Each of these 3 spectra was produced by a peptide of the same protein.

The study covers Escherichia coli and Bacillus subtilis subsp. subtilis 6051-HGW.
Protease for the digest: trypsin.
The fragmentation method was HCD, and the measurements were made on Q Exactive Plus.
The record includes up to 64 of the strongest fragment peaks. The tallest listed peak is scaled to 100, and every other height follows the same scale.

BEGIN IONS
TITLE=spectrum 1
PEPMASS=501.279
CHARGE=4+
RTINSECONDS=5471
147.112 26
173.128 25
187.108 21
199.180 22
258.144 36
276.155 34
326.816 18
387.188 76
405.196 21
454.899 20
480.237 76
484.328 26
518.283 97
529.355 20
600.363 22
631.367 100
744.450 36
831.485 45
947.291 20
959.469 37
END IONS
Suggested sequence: KKEITDEDLVSLILEEK
Estimated probability: 99%
Fragment ions:
mz,ion
631.367,y5
518.283,y4
480.237,b8²⁺
387.188,y3-H2O
831.485,y7
959.469,b8
258.144,y2-H2O
744.450,y6
276.155,y2
147.112,y1
187.108,int(VS)
405.196,y3

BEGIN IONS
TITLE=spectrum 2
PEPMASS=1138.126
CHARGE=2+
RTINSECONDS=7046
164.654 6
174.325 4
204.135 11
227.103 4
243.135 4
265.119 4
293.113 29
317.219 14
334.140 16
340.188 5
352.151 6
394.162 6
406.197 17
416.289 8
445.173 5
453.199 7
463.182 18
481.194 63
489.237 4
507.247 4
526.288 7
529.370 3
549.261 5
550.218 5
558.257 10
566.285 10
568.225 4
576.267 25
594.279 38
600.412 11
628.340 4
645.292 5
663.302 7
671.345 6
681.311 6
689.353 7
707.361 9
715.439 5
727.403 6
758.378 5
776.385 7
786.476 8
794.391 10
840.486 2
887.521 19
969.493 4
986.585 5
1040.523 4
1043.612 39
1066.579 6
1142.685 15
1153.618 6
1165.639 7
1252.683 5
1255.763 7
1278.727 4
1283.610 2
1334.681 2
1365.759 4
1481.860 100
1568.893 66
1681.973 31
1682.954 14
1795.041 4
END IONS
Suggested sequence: STYEIISPELVGVTADALVLGK
Estimated probability: 99%
Fragment ions:
mz,ion
1481.860,y15
1568.893,y16
481.194,b4
1043.612,y11
594.279,b5
1681.973,y17
293.113,int(YE)
576.267,b5-H2O
887.521,y9
463.182,b4-H2O
406.197,int(YEI)
334.140,b3-H2O
1142.685,y12
317.219,y3
204.135,y2
600.412,y6
794.391,b7
566.285,a5
707.361,b6
416.289,y4
786.476,y8
689.353,b6-H2O
1255.763,y13
776.385,b7-H2O
453.199,a4
352.151,b3
394.162,int(TYE)
340.188,int(PEL)
715.439,y7
986.585,y10
243.135,int(EI)
265.119,int(TY)
227.103,int(PE)
507.247,int(TYEI)
1795.041,y18
529.370,y5

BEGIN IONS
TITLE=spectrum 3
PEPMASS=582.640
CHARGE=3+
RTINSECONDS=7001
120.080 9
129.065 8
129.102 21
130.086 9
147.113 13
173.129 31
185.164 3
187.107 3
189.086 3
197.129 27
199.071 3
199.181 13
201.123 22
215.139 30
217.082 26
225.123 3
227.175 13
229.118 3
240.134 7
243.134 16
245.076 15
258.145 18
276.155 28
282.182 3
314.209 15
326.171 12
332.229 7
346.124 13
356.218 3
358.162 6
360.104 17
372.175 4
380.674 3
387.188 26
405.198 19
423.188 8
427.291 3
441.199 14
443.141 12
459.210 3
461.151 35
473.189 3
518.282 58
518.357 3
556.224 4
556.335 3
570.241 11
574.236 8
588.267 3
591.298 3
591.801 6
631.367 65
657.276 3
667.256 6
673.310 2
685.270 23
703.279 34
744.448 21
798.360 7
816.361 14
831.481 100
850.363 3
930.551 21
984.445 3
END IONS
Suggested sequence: EITDEDLVSLILEEK
Estimated probability: 99%
Fragment ions:
mz,ion
831.481,y7
631.367,y5
518.282,y4
461.151,int(TDED)
703.279,b6
173.129,int(SL-CO)
215.139,a2
276.155,y2
217.082,int(TD)
387.188,y3-H2O
685.270,b6-H2O
201.123,int(SL)
744.448,y6
129.102,y1-H2O
930.551,y8
405.198,y3
258.145,y2-H2O
360.104,int(DED)
243.134,b2
245.076,int(DE)
314.209,int(SLI)
441.199,b4-H2O
816.361,b7
199.181,int(LI-CO)
147.113,y1
346.124,int(TDE)
227.175,int(LI)
326.171,b3-H2O
570.241,b5-H2O
130.086,y1-NH3
358.162,int(EDL)
372.175,int(LEE)
427.291,int(SLIL)
187.107,int(VS)
225.123,b2-H2O
229.118,int(DL)
356.218,int(ILE)
459.210,b4
189.086,int(TD-CO)
199.071,int(TD-H2O)
473.189,int(DEDL)
984.445,b9-H2O

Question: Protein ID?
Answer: 2-isopropylmalate synthase (leuA, P94565, Bacillus subtilis).

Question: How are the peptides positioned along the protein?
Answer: STYEIISPELVGVTADALVLGK (308-329), KKEITDEDLVSLILEEK (366-382), EITDEDLVSLILEEK (368-382).

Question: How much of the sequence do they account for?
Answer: 39/518 residues (8%).